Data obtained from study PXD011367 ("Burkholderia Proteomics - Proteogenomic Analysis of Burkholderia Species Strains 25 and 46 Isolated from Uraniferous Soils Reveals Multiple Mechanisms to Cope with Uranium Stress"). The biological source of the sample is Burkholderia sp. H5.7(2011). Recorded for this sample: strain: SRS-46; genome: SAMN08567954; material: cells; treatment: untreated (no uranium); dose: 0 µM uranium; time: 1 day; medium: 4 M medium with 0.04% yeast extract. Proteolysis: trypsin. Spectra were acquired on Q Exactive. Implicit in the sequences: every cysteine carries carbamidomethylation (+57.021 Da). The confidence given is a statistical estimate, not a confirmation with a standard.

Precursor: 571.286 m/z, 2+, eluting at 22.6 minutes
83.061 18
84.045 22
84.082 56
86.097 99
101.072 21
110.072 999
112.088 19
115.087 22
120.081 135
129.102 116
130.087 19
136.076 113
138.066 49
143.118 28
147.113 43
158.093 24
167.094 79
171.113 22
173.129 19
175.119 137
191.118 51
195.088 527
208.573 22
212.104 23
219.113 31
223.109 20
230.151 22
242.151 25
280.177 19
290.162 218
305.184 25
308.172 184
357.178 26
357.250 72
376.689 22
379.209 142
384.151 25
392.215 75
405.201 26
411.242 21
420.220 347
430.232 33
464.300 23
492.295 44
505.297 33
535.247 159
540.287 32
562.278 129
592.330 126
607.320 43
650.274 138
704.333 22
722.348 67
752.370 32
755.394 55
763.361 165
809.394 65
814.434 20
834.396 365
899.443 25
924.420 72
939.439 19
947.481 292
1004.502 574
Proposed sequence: HGLAVDESGTR
Assignment confidence: favoured
Close rivals: HGLAVEDSGTR [outside chance]
Assignments (first sequence): 84.045 -> imm(E-H2O) | 86.097 -> imm(L/I) | 110.072 -> imm(H) | 112.088 -> imm(R-NH3) | 143.118 -> int. GL-CO | 158.093 -> y1-NH3 | 167.094 -> a2 | 171.113 -> int. GL | 175.119 -> y1 | 195.088 -> b2 | 242.151 -> int. GLA | 280.177 -> a3 | 290.162 -> b3-H2O | 308.172 -> b3 | 379.209 -> b4 | 420.220 -> y4 | 562.278 -> precursor-H2O^2 | 704.333 -> b7-H2O | 722.348 -> b7 | 763.361 -> y7 | 834.396 -> y8 | 947.481 -> y9 | 1004.502 -> y10